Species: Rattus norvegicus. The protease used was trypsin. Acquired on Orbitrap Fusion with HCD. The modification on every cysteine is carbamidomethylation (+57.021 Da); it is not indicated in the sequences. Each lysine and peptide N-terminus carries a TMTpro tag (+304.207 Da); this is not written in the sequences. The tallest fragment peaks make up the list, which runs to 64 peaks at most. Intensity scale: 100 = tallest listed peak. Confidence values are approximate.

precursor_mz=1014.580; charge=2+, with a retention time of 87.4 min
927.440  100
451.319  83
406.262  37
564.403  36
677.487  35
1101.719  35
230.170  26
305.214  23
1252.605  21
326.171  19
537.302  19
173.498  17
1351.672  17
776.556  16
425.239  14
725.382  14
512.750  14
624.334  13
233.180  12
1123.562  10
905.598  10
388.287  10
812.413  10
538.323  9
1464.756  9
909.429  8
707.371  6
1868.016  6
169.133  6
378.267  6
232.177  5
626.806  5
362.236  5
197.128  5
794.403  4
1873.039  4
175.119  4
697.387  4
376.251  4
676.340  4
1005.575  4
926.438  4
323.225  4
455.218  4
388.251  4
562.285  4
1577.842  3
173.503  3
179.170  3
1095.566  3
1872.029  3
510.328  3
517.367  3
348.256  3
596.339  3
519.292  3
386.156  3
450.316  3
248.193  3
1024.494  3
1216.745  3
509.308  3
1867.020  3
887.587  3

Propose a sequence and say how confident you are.
TMSTSDPVEVLIK 0.99

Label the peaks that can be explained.
451.319 (y1) | 564.403 (y2) | 677.487 (y3) | 776.556 (y4) | 905.598 (y5) | 1101.719 (y7) | 1216.745 (y8) | 406.262 (b1) | 537.302 (b2) | 624.334 (b3) | 725.382 (b4) | 812.413 (b5) | 927.440 (b6) | 1024.494 (b7) | 1123.562 (b8) | 1252.605 (b9) | 1351.672 (b10) | 1464.756 (b11) | 1577.842 (b12) | 887.587 (y5-H2O) | 519.292 (b2-H2O) | 707.371 (b4-H2O) | 794.403 (b5-H2O) | 909.429 (b6-H2O) | 378.267 (a1) | 509.308 (a2) | 596.339 (a3) | 697.387 (a4) | 1095.566 (a8) | 1005.575 (parent-H2O++) | 169.133 (int PV-CO) | 197.128 (int PV) | 326.171 (int PVE) | 425.239 (int PVEV) | 538.323 (int PVEVL) | 305.214 (intact tag)

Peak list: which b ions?
b1, b2, b3, b4, b5, b6, b7, b8, b9, b10, b11 and b12.

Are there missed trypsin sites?
No, none.

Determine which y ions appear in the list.
y1, y2, y3, y4, y5, y7 and y8.

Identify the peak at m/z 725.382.
m/z 725.382 is due to b4, that is, the first 4 residues (TMST), charge 1+.